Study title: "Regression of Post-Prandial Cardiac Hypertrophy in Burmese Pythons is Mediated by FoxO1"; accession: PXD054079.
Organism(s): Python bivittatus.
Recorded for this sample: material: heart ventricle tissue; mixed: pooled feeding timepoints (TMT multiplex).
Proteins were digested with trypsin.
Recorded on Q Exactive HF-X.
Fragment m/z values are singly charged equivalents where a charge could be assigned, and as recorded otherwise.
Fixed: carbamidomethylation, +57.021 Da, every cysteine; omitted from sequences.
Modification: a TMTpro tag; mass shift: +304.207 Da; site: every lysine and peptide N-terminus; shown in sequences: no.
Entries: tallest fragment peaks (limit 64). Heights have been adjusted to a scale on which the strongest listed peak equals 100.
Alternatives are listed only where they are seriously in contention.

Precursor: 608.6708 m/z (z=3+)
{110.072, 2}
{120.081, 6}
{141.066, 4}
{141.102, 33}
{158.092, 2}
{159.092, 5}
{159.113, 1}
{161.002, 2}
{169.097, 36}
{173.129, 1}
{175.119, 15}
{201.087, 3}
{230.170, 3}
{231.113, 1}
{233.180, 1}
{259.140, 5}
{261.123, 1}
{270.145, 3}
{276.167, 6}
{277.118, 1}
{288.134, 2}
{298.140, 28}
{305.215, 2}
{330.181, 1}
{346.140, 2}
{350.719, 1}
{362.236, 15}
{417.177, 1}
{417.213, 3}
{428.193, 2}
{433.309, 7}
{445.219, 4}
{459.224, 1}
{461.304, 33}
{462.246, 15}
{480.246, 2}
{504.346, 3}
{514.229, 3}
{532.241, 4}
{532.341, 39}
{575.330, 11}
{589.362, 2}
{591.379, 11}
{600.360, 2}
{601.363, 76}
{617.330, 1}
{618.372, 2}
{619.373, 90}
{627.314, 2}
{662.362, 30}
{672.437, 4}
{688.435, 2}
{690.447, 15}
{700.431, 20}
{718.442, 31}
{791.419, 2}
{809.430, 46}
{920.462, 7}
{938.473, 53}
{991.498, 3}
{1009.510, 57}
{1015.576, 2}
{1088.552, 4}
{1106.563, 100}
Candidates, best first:
#1 GVASVPAEFSIWTR [0.99]
Calculated mass: 1822.9902 Da; Precursor error: +0.2 ppm; Share of listed intensity explained: 94%; Bond coverage: 13 of 13; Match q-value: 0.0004; Protein's organism: Python bivittatus; Observed mass: 1822.991 Da; Order taken from the database: none
Labelled peaks: 120.081 -> imm(F), 141.102 -> int. PA-CO, 158.092 -> y1-NH3, 159.092 -> imm(W), 169.097 -> int. PA, 175.119 -> y1, 201.087 -> int. AE, 259.140 -> y2-NH3, 276.167 -> y2, 277.118 -> int. EF, 288.134 -> int. WT, 298.140 -> int. PAE, 305.215 -> intact tag, 362.236 -> b1, 433.309 -> a2, 445.219 -> y3-NH3, 461.304 -> b2, 462.246 -> y3, 504.346 -> a3, 532.241 -> int. PAEFS, 532.341 -> b3, 575.330 -> y4, 591.379 -> a4, 601.363 -> b4-H2O, 619.373 -> b4, 662.362 -> y5, 690.447 -> a5, 700.431 -> b5-H2O, 718.442 -> b5, 791.419 -> y6-H2O, 809.430 -> y6, 920.462 -> y7-H2O, 938.473 -> y7, 991.498 -> y8-H2O, 1009.510 -> y8, 1015.576 -> b8, 1088.552 -> y9-H2O, 1106.563 -> y9